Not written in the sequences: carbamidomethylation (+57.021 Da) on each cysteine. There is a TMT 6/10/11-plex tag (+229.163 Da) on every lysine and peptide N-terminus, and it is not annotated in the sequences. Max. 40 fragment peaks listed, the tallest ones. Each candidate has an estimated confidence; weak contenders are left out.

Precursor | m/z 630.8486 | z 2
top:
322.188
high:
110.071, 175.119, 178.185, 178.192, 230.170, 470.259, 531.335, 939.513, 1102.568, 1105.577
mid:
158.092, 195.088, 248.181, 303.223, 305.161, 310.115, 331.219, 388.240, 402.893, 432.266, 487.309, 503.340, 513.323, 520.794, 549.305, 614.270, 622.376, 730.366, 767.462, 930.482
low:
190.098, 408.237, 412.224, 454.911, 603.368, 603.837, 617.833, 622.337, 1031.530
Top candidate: TTVVHGDFR (0.99)
Mods: only the fixed ones
Molecular formula: C53[13C]4H90N15[15N]O16
Explained intensity: 66%
Bond coverage: 6 of 8
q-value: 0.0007
Protein: Acyl-CoA dehydrogenase family member 10 (ACAD10, Q6JQN1)
Location: 457-465
Protein's organism: Homo sapiens
Observed mass: 1259.683 Da
Order not shown by the fragments: V4-H5, G6-D7
Assigned peaks: [(322.188, "y2+"), (531.335, "b3+"), (939.513, "b7+"), (230.170, "cleaved tag"), (110.071, "imm(H)"), (175.119, "y1+"), (470.259, "b7++"), (432.266, "b2+"), (305.161, "y2-NH3+"), (503.340, "a3+"), (930.482, "y8+"), (310.115, "internal HGD"), (303.223, "a1+"), (331.219, "b1+"), (614.270, "y5-NH3+"), (730.366, "y6+"), (767.462, "b5+"), (158.092, "y1-NH3+"), (195.088, "internal HG"), (513.323, "b3-H2O+"), (622.337, "prec-NH3++")]

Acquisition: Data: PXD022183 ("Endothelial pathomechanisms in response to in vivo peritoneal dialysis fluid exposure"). Sample: Homo sapiens. The proteins had been digested by trypsin. Which instrument and fragmentation? Q Exactive and HCD.